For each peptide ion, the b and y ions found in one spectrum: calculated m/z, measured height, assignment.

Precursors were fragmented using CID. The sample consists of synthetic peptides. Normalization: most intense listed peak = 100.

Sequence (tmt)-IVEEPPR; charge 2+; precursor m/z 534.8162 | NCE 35
175.119, 10 y_1; 272.172, 1 y_2; 343.254, 5 b_1; 369.224, 81 y_3
442.323, 6 b_2; 498.267, 17 y_4; 571.365, 30 b_3; 627.310, 2 y_5
700.408, 100 b_4; 726.378, 5 y_6; 797.461, 3 b_5; 894.513, 3 b_6

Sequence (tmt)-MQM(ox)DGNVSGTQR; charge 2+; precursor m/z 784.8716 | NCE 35
303.178, 1 y_2; 361.211, 6 b_1; 404.225, 1 y_3; 461.247, 8 y_4
489.269, 4 b_2; 548.279, 8 y_5; 636.305, 3 b_3; 647.347, 3 y_6
751.332, 59 b_4; 761.390, 4 y_7; 818.411, 100 y_8; 922.396, 4 b_6
933.438, 8 y_9; 1021.464, 10 b_7; 1080.474, 3 y_10; 1108.496, 6 b_8
1165.518, 2 b_9; 1208.532, 3 y_11; 1266.566, 2 b_10; 1394.624, 6 b_11

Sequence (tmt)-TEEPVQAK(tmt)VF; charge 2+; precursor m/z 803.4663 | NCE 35
331.218, 6 b_1; 460.260, 25 b_2; 460.792, 3 y_6++; 589.303, 49 b_3
622.413, 11 y_3; 638.361, 2 y_9++; 671.393, 100 b_8++; 686.356, 3 b_4
693.450, 14 y_4; 720.927, 89 b_9++; 785.424, 11 b_5; 821.508, 10 y_5
913.483, 13 b_6; 920.577, 3 y_6; 984.520, 9 b_7; 1017.629, 68 y_7
1146.672, 19 y_8; 1275.715, 8 y_9

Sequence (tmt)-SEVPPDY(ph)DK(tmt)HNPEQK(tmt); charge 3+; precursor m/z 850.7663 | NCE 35
317.202, 5 b_1; 376.276, 7 y_1; 446.245, 44 b_2; 491.269, 1 y_6++
504.334, 14 y_2; 545.313, 72 b_3; 633.377, 4 y_3; 642.366, 6 b_4
669.898, 100 y_7++; 727.412, 4 y_8++; 730.430, 40 y_4; 739.419, 3 b_5
785.384, 11 b_9++; 844.473, 4 y_5; 854.446, 5 b_6; 906.440, 10 y_10++
910.935, 21 b_11++; 954.966, 63 y_11++; 959.461, 1 b_12++; 981.531, 10 y_6
1003.493, 97 y_12++; 1023.982, 9 b_13++; 1053.027, 10 y_13++; 1088.012, 3 b_14++
1097.475, 8 b_7; 1212.502, 19 b_8; 1338.789, 5 y_7; 1453.816, 2 y_8

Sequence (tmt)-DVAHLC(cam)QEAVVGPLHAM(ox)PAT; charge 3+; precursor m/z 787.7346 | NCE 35
288.155, 4 y_3; 326.684, 4 b_4++; 345.197, 3 b_1; 383.226, 2 b_5++
435.191, 1 y_4; 444.266, 2 b_2; 463.242, 7 b_6++; 515.303, 5 b_3
527.271, 12 b_7++; 591.792, 38 b_8++; 627.311, 98 b_9++; 643.287, 12 y_6
652.362, 10 b_4; 654.834, 1 y_13++; 676.845, 100 b_10++; 718.864, 1 y_14++
726.379, 62 b_11++; 754.890, 33 b_12++; 756.371, 10 y_7; 765.446, 8 b_5
853.424, 16 y_8; 855.421, 3 y_16++; 859.958, 4 b_14++; 910.445, 44 y_9
925.476, 3 b_6; 928.488, 8 b_15++; 964.007, 11 b_16++; 1009.514, 28 y_10
1037.524, 63 b_17++; 1108.582, 9 y_11; 1179.619, 6 y_12; 1308.662, 2 y_13

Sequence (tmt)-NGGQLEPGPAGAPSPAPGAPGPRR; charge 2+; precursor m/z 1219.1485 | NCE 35
401.235, 2 b_2; 458.256, 4 b_3; 582.347, 4 y_5; 586.315, 22 b_4
653.384, 1 y_6; 699.399, 21 b_5; 805.432, 43 y_18++; 807.458, 5 y_8
828.441, 100 b_6; 869.953, 1 y_19++; 925.494, 3 b_7; 926.495, 3 y_20++
975.548, 6 y_10; 982.516, 8 b_8; 1019.035, 5 y_22++; 1047.546, 15 y_23++
1062.580, 2 y_11; 1079.568, 1 b_9; 1132.093, 22 b_23++; 1150.605, 8 b_10
1159.633, 11 y_12; 1207.627, 3 b_11; 1230.670, 3 y_13; 1278.664, 19 b_12
1287.692, 7 y_14; 1375.717, 1 b_13; 1455.781, 5 y_16; 1462.749, 7 b_14
1609.856, 82 y_18; 1630.839, 13 b_16; 1738.898, 3 y_19; 1784.913, 2 b_18
1855.950, 10 b_19

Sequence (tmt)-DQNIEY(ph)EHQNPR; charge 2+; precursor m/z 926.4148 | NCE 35
272.172, 15 y_2; 345.197, 45 b_1; 386.215, 31 y_3; 390.691, 3 y_6++
473.256, 17 b_2; 514.273, 16 y_4; 587.299, 36 b_3; 633.269, 18 y_9++
651.332, 72 y_5; 690.291, 3 y_10++; 700.383, 58 b_4; 733.811, 13 b_9++
754.320, 14 y_11++; 780.375, 35 y_6; 790.833, 55 b_10++; 829.425, 100 b_5
839.359, 40 b_11++; 1023.404, 63 y_7; 1072.455, 24 b_6; 1152.447, 21 y_8
1201.498, 52 b_7; 1265.531, 20 y_9; 1338.557, 25 b_8; 1379.574, 28 y_10
1466.615, 24 b_9; 1507.633, 11 y_11; 1580.658, 58 b_10; 1677.711, 6 b_11

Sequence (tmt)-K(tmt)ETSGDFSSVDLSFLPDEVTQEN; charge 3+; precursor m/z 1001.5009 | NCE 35
491.210, 1 y_4; 538.803, 2 b_6++; 612.337, 2 b_7++; 655.853, 3 b_8++
699.369, 2 b_9++; 748.904, 13 b_10++; 806.417, 7 b_11++; 862.959, 37 b_12++
906.475, 22 b_13++; 931.400, 36 y_8; 961.572, 2 b_5; 980.009, 45 b_14++
1036.551, 100 b_15++; 1044.484, 26 y_9; 1142.591, 1 b_17++; 1191.553, 6 y_10
1207.112, 3 b_18++; 1256.647, 11 b_19++; 1278.585, 9 y_11; 1307.170, 3 b_20++
1371.200, 6 b_21++; 1391.669, 2 y_12; 1435.721, 1 b_22++; 1506.696, 3 y_13

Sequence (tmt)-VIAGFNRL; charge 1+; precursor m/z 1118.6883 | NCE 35
329.239, 9 b_1; 402.246, 2 y_3; 442.323, 30 b_2; 513.360, 35 b_3
549.314, 2 y_4; 570.381, 22 b_4; 606.336, 7 y_5; 677.373, 12 y_6
717.450, 30 b_5; 790.457, 8 y_7; 831.493, 39 b_6; 987.594, 100 b_7

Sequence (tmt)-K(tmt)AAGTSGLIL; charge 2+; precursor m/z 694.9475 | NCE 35
444.289, 1 b_5++; 487.805, 4 b_6++; 516.316, 28 b_7++; 572.858, 100 b_8++
587.428, 2 b_1; 629.400, 60 b_9++; 658.465, 2 b_2; 1031.625, 1 b_7
1144.709, 4 b_8